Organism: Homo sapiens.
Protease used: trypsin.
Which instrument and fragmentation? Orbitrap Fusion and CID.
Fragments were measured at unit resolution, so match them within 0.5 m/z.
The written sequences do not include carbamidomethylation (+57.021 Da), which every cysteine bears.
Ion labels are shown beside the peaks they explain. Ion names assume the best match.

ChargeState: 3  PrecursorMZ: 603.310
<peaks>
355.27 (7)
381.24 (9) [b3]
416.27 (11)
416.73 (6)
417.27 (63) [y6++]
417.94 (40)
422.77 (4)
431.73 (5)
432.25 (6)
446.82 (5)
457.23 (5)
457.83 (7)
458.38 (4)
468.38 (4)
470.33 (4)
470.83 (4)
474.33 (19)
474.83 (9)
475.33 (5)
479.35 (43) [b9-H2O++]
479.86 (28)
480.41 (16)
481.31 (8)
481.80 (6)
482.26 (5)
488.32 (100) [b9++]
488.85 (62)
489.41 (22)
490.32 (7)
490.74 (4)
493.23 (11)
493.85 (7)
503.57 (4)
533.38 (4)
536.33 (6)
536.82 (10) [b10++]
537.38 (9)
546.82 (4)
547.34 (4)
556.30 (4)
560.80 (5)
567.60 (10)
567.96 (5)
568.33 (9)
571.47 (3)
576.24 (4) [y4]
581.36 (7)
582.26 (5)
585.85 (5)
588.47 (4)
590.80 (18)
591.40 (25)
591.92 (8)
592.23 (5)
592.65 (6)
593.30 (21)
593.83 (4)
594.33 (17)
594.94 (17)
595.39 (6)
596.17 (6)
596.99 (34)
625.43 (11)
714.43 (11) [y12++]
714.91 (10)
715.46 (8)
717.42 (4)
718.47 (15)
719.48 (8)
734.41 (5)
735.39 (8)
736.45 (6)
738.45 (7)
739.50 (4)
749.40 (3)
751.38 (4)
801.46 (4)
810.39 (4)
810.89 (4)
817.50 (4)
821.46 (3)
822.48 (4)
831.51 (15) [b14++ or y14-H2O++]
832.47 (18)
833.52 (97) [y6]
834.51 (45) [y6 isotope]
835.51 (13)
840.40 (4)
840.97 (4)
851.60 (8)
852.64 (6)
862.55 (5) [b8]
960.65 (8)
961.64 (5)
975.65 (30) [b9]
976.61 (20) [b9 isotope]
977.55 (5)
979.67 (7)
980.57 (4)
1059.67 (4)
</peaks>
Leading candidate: KHDPPLSSIPCLH[+15.9949]YK (70%); else another sequence or form (30%)
Measured neutral mass: 1806.908 Da